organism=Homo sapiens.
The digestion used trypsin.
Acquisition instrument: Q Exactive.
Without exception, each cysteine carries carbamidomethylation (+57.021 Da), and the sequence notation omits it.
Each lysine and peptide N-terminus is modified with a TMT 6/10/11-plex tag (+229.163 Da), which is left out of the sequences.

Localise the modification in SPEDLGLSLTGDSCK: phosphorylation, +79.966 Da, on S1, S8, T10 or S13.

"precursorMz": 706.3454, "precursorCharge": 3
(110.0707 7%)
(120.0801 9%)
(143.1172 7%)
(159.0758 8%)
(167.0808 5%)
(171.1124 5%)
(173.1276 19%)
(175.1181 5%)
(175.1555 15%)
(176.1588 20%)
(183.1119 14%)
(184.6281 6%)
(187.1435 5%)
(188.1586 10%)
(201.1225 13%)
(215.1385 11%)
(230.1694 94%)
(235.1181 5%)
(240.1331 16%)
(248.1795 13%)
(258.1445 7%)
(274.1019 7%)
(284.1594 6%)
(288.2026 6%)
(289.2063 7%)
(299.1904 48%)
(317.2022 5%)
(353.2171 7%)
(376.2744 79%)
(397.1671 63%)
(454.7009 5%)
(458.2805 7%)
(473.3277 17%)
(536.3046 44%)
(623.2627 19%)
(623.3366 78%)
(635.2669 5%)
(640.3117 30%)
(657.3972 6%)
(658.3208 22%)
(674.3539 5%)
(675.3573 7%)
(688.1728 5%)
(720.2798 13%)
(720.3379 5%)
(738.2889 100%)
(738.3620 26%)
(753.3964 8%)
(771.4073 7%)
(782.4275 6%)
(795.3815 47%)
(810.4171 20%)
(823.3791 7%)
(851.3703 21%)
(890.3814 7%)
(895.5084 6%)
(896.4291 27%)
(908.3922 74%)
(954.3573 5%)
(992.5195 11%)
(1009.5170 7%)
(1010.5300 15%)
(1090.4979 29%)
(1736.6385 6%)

Result: site S1, S(ph)PEDLGLSLTGDSCK. S1 fits b1+ at 397.1671, b4+ at 738.2889 and b6+ at 908.3922; the alternative, S8, fails to. Checked against b1+ at 397.1671, b4+ at 738.2889 and b6+ at 908.3922: S1 fits, no fit for T10. Ion(s) y3+ at 623.3366, b4+ at 738.2889 and b6+ at 908.3922: match for S1, no match for S13.

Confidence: 99%
Explained peaks: y1+ = 376.2744; y2+ = 536.3046; y3+ = 623.3366; y4+ = 738.3620; y5+ = 795.3815; y6+ = 896.4291; y7+ = 1009.5170; b1+ = 397.1671; b3+ = 623.2627; b4+ = 738.2889; b5+ = 851.3703; b6+ = 908.3922; b4-H3PO4+ = 640.3117; b4-H2O+ = 720.2798; b5-H3PO4+ = 753.3964; b6-H3PO4+ = 810.4171; b6-H2O+ = 890.3814; b8-H3PO4+ = 1010.5300; b8-H2O+ = 1090.4979; a5+ = 823.3791; LG-CO internal = 143.1172; TG internal = 159.0758; LG internal = 171.1124; LS-CO internal = 173.1276; LS-H2O internal = 183.1119; LT-CO internal = 187.1435; LS internal = 201.1225; LT internal = 215.1385; GLS-H2O internal = 240.1331; GLS internal = 258.1445; TGD internal = 274.1019; cleaved tag = 230.1694